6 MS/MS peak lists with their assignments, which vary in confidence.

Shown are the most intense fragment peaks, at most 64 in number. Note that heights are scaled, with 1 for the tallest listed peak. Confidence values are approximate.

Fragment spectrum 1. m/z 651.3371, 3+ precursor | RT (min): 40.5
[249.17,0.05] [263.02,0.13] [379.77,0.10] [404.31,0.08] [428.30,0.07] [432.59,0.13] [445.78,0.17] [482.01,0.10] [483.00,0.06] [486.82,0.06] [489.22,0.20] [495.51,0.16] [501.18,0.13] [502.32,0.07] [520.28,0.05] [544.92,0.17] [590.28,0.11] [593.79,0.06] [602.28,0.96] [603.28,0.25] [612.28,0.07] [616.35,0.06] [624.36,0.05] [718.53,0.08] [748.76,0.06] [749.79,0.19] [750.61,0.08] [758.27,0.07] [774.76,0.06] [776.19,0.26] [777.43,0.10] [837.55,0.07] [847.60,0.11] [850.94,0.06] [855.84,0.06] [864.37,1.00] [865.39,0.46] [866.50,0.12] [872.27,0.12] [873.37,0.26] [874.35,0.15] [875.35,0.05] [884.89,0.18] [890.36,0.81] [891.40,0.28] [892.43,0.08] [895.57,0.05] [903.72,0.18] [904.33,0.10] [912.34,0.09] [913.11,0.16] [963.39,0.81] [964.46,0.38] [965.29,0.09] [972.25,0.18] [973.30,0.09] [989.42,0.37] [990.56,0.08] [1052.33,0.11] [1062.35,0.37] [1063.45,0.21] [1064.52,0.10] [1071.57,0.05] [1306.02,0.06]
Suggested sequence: [+57.0215]-RQFIFDVVNEGGEKEK (70%)
Annotated peaks: 864.37 (b6), 602.28 (b4 or y11++), 963.39 (b7), 890.36 (y8), 865.39 (b6 M+1), 964.46 (b7 M+1), 989.42 (y9), 891.40 (y8 M+1), 776.19 (y7), 873.37 (y8-NH3), 489.22 (b3), 903.72 (b15++), 445.78 (y8++), 544.92 (y10++), 495.51 (y9++), 874.35 (y8-NH3 M+1), 432.59 (b6++), 590.28 (y5), 990.56 (y9 M+1), 404.31 (y3), 758.27 (y7-H2O), 774.76 (b13++), 1071.57 (y10-NH3)

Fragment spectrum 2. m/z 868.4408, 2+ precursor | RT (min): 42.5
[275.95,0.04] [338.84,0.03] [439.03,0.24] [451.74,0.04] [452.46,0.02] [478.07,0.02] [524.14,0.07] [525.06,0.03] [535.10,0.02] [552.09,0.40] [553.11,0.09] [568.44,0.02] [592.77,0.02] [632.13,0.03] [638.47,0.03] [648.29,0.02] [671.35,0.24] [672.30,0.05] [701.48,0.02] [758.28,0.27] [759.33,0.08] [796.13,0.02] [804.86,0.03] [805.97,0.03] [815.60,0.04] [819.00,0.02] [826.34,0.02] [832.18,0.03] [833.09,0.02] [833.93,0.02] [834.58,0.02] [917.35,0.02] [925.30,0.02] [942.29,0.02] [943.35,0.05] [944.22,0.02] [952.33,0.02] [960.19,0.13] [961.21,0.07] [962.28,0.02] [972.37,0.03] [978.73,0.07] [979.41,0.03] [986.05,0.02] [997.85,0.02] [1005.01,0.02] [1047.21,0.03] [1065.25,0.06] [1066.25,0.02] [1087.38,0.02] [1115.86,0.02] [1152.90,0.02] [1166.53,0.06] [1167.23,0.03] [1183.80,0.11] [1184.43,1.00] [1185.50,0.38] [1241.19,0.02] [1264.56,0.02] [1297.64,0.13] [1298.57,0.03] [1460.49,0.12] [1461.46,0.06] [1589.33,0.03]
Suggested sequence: [+57.0215]-AM[+15.9949]YLPDTLSPADQLK (85%)
Protein: Mitochondrial proton/calcium exchanger protein (Letm1, Q9Z2I0)
Location: 419-433
Species: Mus musculus
Annotated peaks: 1184.43 (y11), 552.09 (b4), 1185.50 (y11 M+1), 758.28 (y7), 439.03 (b3), 671.35 (y6), 1297.64 (y12), 960.19 (b8-H2O), 1460.49 (y13), 553.11 (b4 M+1), 759.33 (y7 M+1), 961.21 (b8-H2O M+1), 524.14 (a4), 1065.25 (b9), 1166.53 (y11-H2O), 1461.46 (y13 M+1), 672.30 (y6 M+1), 275.95 (b2), 972.37 (y9), 1298.57 (y12 M+1), 632.13 (b5-NH3), 1066.25 (b9 M+1)

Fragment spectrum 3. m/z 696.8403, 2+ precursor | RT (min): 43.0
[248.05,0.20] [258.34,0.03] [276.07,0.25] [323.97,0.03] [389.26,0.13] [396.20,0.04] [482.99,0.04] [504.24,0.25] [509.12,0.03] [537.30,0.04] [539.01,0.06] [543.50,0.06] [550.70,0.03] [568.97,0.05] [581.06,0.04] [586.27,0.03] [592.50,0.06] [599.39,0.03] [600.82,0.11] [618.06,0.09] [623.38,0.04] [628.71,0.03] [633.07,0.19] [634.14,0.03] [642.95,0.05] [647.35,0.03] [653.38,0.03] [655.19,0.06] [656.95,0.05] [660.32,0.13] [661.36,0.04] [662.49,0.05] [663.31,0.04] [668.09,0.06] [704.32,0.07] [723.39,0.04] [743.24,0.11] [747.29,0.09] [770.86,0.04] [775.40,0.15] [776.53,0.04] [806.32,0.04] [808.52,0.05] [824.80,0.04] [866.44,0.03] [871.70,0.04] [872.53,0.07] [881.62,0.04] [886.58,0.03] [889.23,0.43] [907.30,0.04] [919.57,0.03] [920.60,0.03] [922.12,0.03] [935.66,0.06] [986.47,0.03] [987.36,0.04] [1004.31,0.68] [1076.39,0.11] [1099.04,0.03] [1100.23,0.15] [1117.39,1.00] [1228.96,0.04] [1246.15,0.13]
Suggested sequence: [+57.0215]-AFLDNAAEDLEK (35%)
Annotated peaks: 1117.39 (y10), 1004.31 (y9), 889.23 (y8), 276.07 (y2 or b2), 504.24 (y4 or b4), 248.05 (a2), 633.07 (y5), 775.40 (y7), 1100.23 (b10-NH3 or y10-NH3), 389.26 (y3 or b3), 743.24 (b7-NH3), 618.06 (b5), 704.32 (y6), 776.53 (y7 M+1), 634.14 (y5 M+1)

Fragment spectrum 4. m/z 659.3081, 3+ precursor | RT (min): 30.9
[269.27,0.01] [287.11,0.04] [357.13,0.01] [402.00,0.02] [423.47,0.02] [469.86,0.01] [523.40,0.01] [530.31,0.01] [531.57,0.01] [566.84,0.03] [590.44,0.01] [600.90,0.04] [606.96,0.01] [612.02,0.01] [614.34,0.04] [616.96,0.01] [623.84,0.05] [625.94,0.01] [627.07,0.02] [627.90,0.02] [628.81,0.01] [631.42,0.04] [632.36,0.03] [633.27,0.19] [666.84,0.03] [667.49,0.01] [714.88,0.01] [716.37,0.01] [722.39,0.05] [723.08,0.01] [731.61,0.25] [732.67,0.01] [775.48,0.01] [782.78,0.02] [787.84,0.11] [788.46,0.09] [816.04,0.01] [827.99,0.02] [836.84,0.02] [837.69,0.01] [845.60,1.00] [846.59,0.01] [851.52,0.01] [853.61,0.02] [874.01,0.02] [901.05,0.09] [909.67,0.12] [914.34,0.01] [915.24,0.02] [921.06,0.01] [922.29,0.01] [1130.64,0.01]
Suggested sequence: [+57.0215]-TQDIEAEASEERQQER (75%)
Annotated peaks: 845.60 (y14++), 731.61 (y12++), 909.67 (y15++), 787.84 (y13++), 722.39 (y12-H2O++), 631.42 (y10++), 666.84 (y11++), 566.84 (y9++), 423.47 (y6++), 627.07 (b5-NH3), 915.24 (b8), 402.00 (b3)

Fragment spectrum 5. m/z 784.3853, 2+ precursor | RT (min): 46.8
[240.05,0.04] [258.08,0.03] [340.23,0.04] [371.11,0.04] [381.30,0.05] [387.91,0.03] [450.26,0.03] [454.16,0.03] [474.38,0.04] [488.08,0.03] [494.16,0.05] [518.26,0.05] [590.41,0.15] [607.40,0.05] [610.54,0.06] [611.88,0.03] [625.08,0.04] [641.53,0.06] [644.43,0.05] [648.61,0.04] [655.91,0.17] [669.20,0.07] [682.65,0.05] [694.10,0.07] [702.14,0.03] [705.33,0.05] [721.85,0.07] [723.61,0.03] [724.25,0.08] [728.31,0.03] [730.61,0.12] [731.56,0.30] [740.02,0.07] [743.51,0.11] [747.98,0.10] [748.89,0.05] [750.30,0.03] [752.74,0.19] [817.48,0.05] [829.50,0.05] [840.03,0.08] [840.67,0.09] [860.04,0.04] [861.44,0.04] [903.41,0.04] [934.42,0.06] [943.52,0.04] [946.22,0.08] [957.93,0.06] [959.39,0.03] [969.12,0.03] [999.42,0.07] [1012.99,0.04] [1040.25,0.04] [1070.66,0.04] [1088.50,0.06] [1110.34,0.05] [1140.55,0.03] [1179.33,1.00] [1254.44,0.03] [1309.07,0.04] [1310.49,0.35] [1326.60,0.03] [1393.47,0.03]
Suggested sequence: [+57.0215]-LSMPIEC[+57.0215]AEVFSK (70%)
Annotated peaks: 1179.33 (y10), 1310.49 (y11), 655.91 (y11++), 590.41 (y10++), 840.67 (y7), 1088.50 (b9), 381.30 (y3), 240.05 (b2-H2O), 371.11 (b3-H2O), 258.08 (b2), 959.39 (b8), 728.31 (b6)

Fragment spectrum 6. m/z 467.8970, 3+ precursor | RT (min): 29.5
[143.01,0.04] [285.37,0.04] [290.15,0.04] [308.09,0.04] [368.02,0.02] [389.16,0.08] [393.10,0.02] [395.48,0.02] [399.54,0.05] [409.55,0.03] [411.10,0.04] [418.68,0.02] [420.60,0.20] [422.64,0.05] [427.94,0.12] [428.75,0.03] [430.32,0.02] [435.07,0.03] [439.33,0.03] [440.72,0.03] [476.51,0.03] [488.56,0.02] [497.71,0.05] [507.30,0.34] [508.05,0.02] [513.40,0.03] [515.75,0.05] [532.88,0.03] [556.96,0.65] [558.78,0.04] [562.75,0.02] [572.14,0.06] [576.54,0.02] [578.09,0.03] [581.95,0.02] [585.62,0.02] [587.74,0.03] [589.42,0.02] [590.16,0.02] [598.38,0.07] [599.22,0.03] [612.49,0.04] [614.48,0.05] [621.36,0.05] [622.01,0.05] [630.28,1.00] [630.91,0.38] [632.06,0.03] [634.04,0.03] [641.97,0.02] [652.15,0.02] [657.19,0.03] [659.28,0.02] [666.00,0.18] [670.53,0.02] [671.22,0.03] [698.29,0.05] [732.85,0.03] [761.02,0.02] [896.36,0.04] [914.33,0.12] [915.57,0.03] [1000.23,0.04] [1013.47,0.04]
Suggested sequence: AAM[+15.9949]VVSEEDH[+57.0215]LK (60%); else AAM[+15.9949]VVSEED[+57.0215]HLK (5%)
The fragments leave the site open.
Annotated peaks (best match): 630.28 (y10++), 556.96 (y9++), 507.30 (y8++), 420.60 (y10+++), 666.00 (y11++), 914.33 (y7), 389.16 (b4), 698.29 (y5), 290.15 (b3), 143.01 (b2), 1013.47 (y8)

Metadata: The sample under study is from Mus musculus. The study maps proteins that bind the cardiac ryanodine receptor RyR2 in mouse ventricles and asks how phosphorylation at serine 2814 changes these interactions. Wild-type ventricular lysates were pulled down with anti-RyR2 antibody, IgG isotype control or beads only. Parallel anti-RyR2 pull-downs were done from wild-type, S2814A (non-phosphorylatable) and S2814D (phosphomimetic) knock-in mice. Recorded for this sample: material: heart ventricle lysate. The peptides come from proteins digested with trypsin. Instrument used: LTQ Orbitrap Discovery. Fragmentation used: CID. The fragment scans are low resolution (about ±0.5 m/z).